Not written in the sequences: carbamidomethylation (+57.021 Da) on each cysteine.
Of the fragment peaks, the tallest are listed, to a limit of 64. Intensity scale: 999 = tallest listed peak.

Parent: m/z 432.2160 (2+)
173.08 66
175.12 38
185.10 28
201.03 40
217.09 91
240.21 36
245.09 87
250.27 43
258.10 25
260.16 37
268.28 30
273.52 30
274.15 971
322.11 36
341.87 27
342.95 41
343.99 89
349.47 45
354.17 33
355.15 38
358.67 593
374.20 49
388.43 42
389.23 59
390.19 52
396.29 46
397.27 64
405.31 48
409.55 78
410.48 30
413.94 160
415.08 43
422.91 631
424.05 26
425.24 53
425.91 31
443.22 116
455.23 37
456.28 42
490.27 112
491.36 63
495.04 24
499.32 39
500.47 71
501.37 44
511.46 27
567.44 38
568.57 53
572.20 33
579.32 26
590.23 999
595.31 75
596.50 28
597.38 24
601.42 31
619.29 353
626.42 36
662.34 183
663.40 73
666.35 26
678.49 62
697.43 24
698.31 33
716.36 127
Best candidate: FPETDVR (confidence 0.99)
Mass error: -1.2 ppm
Bond coverage: 6 of 6
Observed mass: 862.417 Da
Peak assignments:
ion	m/z
y1	175.12
a2	217.09
b2	245.09
y2	274.15
y6(2+)	358.67
b3	374.20
y3	389.23
precursor-18(2+)	422.91
y4	490.27
b5-18	572.20
b5	590.23
y5	619.29
y6-18	698.31
y6	716.36

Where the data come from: Sample: Bacillus subtilis subsp. subtilis str. 168. Sample details: strain: 168 trp+; material: cells; extract: trypsin digest; method: LTQ Orbitrap Elite, CID. Enzyme: trypsin. Spectra were acquired by CID fragmentation. Fragment tolerance: 0.5 m/z.